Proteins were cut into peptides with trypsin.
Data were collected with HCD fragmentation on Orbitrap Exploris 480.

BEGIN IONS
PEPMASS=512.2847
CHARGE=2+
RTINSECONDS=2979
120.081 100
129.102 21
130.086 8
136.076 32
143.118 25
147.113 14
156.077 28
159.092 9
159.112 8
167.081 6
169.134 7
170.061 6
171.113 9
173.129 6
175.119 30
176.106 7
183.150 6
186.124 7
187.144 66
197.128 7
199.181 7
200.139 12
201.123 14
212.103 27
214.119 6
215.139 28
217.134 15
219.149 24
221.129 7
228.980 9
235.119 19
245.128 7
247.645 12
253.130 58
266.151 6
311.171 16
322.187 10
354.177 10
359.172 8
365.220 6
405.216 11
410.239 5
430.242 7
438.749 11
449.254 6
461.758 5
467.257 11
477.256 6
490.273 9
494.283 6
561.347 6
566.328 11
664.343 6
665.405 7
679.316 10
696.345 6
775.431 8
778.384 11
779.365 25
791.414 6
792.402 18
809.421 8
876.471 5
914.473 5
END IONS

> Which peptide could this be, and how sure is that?
FPNVVLTPH
Reliability: very strong
Competing matches: none

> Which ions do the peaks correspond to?
F immonium	120.081
y2	253.130
y1	156.077
y2-H2O	235.119
int(PNV)	311.171
a2	217.134
y8++	438.749
y5	566.328
y4	467.257
y3	354.177
b3	359.172
b2	245.128
y6	665.405
y8-NH3++	430.242
y4-H2O	449.254
int(PNVV)	410.239

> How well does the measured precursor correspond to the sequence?
By calculation the m/z is 512.2847, which means an error of -0.1 ppm.

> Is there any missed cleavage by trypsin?
It has none.

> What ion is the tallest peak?
The signal at m/z 120.081 corresponds to F immonium, namely the immonium ion of phenylalanine.

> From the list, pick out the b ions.
b2 and b3.